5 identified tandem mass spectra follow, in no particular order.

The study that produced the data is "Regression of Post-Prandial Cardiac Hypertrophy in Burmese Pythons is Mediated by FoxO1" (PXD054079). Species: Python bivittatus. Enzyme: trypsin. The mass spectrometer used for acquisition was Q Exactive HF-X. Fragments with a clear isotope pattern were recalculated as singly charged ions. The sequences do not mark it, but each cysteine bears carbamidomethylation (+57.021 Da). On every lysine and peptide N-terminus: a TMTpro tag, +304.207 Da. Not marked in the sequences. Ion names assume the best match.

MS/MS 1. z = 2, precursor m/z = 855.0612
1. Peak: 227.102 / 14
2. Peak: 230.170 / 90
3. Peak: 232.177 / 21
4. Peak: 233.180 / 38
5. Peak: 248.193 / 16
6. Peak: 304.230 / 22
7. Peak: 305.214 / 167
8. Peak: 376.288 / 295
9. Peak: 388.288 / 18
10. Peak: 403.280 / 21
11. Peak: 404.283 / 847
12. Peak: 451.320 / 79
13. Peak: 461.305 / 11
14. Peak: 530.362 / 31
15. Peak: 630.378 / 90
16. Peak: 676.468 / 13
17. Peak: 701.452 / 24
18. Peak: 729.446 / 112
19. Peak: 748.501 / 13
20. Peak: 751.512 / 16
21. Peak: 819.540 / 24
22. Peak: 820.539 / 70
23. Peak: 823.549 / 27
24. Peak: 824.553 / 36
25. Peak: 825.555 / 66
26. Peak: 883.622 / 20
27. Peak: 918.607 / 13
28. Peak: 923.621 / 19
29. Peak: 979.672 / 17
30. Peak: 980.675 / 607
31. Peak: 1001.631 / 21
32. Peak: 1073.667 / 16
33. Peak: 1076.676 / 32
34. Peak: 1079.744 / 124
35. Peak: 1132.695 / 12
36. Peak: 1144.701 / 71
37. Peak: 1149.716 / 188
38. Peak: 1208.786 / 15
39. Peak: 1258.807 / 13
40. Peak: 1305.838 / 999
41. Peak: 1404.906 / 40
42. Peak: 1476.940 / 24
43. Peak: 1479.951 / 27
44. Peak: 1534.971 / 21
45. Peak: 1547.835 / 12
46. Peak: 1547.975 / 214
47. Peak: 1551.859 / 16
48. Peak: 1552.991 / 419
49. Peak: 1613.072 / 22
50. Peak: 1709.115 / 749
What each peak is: 451.320 -> y1+ | 883.622 -> y2+ | 980.675 -> y3+ | 1079.744 -> y4+ | 1208.786 -> y5+ | 1305.838 -> y6+ | 404.283 -> b1+ | 630.378 -> b3+ | 729.446 -> b4+ | 1258.807 -> b6+ | 376.288 -> a1+ | 701.452 -> a4+ | 1709.115 -> parent+ | 227.102 -> internal PE | 530.362 -> internal PK | 305.214 -> tag ion
Best candidate: VPEVPKK
Match probability: 99%
Backbone bonds with an ion: 6 of 6 | Protein: Titin (TTN, A0A9F5I8Y1) | Organism: Python bivittatus | Measured neutral mass: 1708.108 Da

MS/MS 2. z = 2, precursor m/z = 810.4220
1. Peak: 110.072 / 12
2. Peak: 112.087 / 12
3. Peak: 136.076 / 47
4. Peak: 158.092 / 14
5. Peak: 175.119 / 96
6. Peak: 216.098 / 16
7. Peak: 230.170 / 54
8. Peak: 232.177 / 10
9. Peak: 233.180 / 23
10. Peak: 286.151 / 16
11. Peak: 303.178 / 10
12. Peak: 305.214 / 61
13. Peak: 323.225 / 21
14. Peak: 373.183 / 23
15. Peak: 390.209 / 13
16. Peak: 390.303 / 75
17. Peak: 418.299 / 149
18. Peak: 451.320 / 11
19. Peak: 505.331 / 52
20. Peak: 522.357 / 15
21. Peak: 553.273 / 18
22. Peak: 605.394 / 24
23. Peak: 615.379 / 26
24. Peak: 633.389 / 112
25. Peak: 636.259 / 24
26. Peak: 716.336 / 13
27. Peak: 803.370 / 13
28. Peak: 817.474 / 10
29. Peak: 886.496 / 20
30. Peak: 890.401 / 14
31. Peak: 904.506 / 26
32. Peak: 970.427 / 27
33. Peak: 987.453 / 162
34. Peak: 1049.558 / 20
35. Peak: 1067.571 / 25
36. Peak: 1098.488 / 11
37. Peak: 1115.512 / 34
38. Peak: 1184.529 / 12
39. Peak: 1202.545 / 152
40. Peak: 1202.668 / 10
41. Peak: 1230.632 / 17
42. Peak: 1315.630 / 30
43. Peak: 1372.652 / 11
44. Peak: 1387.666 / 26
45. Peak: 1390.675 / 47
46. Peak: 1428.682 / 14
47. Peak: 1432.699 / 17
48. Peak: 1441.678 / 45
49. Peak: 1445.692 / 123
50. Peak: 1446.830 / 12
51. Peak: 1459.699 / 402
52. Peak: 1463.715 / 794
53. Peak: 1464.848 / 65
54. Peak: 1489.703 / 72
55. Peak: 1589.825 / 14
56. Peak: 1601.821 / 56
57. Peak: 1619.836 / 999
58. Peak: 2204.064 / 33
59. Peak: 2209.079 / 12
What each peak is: 175.119 -> y1+ | 303.178 -> y2+ | 390.209 -> y3+ | 553.273 -> y4+ | 716.336 -> y5+ | 803.370 -> y6+ | 890.401 -> y7+ | 987.453 -> y8+ | 1115.512 -> y9+ | 1202.545 -> y10+ | 418.299 -> b1+ | 505.331 -> b2+ | 633.389 -> b3+ | 817.474 -> b5+ | 904.506 -> b6+ | 1067.571 -> b7+ | 1230.632 -> b8+ | 158.092 -> y1-NH3+ | 286.151 -> y2-NH3+ | 373.183 -> y3-NH3+ | 970.427 -> y8-NH3+ | 1098.488 -> y9-NH3+ | 1184.529 -> y10-H2O+ | 615.379 -> b3-H2O+ | 886.496 -> b6-H2O+ | 1049.558 -> b7-H2O+ | 390.303 -> a1+ | 605.394 -> a3+ | 1619.836 -> parent+ | 112.087 -> immonium R-NH3 | 136.076 -> immonium Y | 305.214 -> tag ion
Best candidate: LSQPSSYYSQR
Match probability: 99%
Backbone bonds with an ion: 10 of 10 | Protein: Paraplegin (SPG7, A0A9F2R0X7) | Organism: Python bivittatus | Measured neutral mass: 1618.829 Da

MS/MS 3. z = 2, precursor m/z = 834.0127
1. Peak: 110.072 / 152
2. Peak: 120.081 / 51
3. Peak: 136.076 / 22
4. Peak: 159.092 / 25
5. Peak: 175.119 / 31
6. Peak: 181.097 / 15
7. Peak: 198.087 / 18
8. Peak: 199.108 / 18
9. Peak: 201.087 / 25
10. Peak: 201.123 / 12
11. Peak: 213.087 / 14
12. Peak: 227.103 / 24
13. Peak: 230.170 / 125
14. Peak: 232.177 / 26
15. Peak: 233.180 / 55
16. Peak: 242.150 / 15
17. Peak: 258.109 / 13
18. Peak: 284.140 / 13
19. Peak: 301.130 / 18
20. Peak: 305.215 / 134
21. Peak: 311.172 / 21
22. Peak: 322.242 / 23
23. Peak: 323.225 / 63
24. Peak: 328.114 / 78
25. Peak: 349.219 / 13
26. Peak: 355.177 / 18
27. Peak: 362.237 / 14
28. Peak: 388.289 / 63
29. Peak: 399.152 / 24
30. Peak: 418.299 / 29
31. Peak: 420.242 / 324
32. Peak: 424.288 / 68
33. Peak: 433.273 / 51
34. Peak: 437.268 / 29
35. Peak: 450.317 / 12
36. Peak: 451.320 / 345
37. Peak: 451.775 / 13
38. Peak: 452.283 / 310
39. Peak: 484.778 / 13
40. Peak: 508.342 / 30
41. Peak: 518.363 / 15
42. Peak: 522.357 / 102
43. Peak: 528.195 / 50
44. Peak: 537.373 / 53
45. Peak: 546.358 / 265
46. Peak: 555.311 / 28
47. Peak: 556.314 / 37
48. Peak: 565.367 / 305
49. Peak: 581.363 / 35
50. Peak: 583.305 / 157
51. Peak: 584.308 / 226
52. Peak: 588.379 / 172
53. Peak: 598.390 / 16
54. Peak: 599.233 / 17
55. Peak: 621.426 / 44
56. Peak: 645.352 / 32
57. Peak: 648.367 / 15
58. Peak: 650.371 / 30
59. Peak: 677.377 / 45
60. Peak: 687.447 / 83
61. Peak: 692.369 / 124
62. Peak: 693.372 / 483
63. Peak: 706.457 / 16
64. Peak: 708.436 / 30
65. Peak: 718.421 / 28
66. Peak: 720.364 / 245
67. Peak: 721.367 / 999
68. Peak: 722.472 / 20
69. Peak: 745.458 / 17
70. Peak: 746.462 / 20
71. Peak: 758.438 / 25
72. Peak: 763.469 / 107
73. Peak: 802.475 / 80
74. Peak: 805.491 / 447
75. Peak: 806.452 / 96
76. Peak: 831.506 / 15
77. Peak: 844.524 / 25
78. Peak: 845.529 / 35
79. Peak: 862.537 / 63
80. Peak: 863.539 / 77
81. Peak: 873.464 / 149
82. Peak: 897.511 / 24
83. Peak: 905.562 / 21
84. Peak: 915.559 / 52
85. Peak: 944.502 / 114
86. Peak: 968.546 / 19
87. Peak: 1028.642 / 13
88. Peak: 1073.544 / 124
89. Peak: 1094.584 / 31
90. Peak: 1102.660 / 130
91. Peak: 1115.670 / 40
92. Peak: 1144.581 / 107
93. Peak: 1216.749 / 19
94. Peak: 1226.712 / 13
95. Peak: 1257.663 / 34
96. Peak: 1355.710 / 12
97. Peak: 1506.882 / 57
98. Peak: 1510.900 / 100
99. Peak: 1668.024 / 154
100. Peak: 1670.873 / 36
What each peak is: 451.320 -> y1+ | 522.357 -> y2+ | 708.436 -> y3+ | 805.491 -> y4+ | 1102.660 -> y7+ | 452.283 -> b1+ | 565.367 -> b2+ | 763.469 -> b4+ | 862.537 -> b5+ | 745.458 -> b4-H2O+ | 844.524 -> b5-H2O+ | 424.288 -> a1+ | 537.373 -> a2+ | 355.177 -> internal PWA | 120.081 -> immonium F | 159.092 -> immonium W | 305.215 -> tag ion
Best candidate: FLPTVPWAK
Match probability: 99%
Backbone bonds with an ion: 7 of 8 | Protein: Probable serine carboxypeptidase CPVL (CPVL, A0A9F2WEX1) | Organism: Python bivittatus | Measured neutral mass: 1666.011 Da

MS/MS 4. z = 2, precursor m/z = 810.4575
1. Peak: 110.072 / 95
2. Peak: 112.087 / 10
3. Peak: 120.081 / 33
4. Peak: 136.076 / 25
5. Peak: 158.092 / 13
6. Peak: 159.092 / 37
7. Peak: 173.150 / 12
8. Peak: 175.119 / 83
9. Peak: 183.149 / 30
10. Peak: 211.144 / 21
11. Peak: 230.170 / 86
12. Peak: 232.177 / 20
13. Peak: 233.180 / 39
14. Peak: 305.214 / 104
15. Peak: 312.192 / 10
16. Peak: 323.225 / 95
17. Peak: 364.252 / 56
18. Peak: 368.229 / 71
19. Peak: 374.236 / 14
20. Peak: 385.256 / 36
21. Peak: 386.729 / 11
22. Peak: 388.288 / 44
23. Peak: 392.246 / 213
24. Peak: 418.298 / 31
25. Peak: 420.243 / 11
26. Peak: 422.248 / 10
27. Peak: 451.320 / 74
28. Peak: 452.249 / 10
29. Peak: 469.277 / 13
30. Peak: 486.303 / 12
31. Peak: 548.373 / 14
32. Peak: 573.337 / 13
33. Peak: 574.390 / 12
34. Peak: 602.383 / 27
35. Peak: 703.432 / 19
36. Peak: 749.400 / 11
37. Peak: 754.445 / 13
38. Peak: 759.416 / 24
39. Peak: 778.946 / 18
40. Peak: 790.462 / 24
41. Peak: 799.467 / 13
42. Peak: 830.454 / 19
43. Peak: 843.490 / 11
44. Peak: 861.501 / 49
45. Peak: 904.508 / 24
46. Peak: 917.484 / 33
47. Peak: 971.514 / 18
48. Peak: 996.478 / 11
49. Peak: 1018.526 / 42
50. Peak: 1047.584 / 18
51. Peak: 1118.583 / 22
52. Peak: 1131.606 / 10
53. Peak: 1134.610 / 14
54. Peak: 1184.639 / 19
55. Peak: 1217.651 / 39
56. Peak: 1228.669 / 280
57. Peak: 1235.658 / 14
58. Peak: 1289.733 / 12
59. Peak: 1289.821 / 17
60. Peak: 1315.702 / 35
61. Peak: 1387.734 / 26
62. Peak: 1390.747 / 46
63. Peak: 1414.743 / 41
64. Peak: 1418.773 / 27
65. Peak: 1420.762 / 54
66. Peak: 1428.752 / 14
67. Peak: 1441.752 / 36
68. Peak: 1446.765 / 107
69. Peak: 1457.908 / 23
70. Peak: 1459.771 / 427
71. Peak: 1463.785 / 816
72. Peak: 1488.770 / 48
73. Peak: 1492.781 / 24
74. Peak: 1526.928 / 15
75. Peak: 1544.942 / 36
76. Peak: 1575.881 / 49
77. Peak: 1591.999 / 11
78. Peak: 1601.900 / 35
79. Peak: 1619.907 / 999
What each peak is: 175.119 -> y1+ | 385.256 -> y3+ | 486.303 -> y4+ | 573.337 -> y5+ | 759.416 -> y6+ | 830.454 -> y7+ | 917.484 -> y8+ | 1018.526 -> y9+ | 1131.606 -> y10+ | 1228.669 -> y11+ | 392.246 -> b1+ | 602.383 -> b3+ | 703.432 -> b4+ | 790.462 -> b5+ | 861.501 -> b6+ | 1047.584 -> b7+ | 1134.610 -> b8+ | 1235.658 -> b9+ | 158.092 -> y1-NH3+ | 368.229 -> y3-NH3+ | 469.277 -> y4-NH3+ | 843.490 -> b6-H2O+ | 1217.651 -> b9-H2O+ | 364.252 -> a1+ | 574.390 -> a3+ | 1619.907 -> parent+ | 312.192 -> internal PLT | 112.087 -> immonium R-NH3 | 159.092 -> immonium W | 305.214 -> tag ion
Best candidate: SPLTSAWSTPLR
Match probability: 99%
Backbone bonds with an ion: 10 of 11 | Protein: Heat shock protein beta-8 (HSPB8, A0A9F2R907) | Organism: Python bivittatus | Measured neutral mass: 1618.900 Da

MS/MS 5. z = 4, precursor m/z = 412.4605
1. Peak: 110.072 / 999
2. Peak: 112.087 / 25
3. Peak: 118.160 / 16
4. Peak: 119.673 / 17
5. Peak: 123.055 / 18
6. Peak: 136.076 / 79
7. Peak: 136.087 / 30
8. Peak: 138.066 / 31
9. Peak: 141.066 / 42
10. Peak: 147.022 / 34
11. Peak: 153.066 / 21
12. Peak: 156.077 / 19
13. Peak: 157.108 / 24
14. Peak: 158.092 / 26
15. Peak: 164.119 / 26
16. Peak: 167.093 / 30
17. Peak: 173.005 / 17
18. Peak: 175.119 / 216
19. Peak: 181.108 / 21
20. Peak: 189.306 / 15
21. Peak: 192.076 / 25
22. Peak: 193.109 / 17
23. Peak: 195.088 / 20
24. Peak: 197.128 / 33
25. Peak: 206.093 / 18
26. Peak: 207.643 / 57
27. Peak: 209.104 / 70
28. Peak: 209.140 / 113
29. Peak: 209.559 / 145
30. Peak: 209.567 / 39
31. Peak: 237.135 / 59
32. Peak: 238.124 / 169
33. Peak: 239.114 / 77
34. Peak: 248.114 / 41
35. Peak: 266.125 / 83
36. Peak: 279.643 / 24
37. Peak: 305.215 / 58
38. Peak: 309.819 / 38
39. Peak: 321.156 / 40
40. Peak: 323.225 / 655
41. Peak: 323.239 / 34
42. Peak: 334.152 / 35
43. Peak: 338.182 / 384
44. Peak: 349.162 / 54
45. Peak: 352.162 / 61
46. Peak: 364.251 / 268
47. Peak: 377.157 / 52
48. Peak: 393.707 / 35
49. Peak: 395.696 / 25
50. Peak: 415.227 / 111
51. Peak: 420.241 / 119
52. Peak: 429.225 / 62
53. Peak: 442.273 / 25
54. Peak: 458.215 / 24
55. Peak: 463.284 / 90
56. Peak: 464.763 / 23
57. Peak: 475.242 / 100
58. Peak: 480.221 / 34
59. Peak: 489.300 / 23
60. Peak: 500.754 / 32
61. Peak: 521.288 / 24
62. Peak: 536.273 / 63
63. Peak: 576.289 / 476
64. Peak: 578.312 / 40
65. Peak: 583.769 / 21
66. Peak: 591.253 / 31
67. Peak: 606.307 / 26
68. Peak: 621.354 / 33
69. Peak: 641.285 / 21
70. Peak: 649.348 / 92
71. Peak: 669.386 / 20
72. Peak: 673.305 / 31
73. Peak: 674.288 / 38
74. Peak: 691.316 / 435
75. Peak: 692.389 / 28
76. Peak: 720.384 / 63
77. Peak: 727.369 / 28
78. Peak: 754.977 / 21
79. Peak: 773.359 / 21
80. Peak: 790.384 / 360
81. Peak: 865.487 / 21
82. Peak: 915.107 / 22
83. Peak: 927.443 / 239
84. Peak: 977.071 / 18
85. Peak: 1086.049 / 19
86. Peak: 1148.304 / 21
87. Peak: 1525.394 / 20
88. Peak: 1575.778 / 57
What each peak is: 175.119 -> y1+ | 338.182 -> y2+ | 475.242 -> y3+ | 238.124 -> y3++ | 576.289 -> y4+ | 691.316 -> y5+ | 790.384 -> y6+ | 395.696 -> y6++ | 927.443 -> y7+ | 309.819 -> y7+++ | 463.284 -> b2+ | 649.348 -> b4+ | 720.384 -> b5+ | 429.225 -> b6++ | 536.273 -> b8++ | 157.108 -> y1-H2O+ | 158.092 -> y1-NH3+ | 321.156 -> y2-NH3+ | 458.215 -> y3-NH3+ | 279.643 -> y4-H2O++ | 673.305 -> y5-H2O+ | 674.288 -> y5-NH3+ | 773.359 -> y6-NH3+ | 583.769 -> y10-H2O++ | 621.354 -> a4+ | 692.389 -> a5+ | 181.108 -> internal AH-CO | 209.104 -> internal AH | 209.140 -> internal HV-CO | 237.135 -> internal HV | 239.114 -> internal TH | 266.125 -> internal GAH | 352.162 -> internal HVD | 110.072 -> immonium H | 112.087 -> immonium R-NH3 | 136.076 -> immonium Y | 305.215 -> tag ion
Best candidate: ASEGAHVDTHYR
Match probability: 99%
Backbone bonds with an ion: 9 of 11 | Protein: NADH dehydrogenase [ubiquinone] 1 beta subcomplex subunit 2, mitochondrial (NDUFB2, A0A9F5MUP1) | Organism: Python bivittatus | Measured neutral mass: 1645.813 Da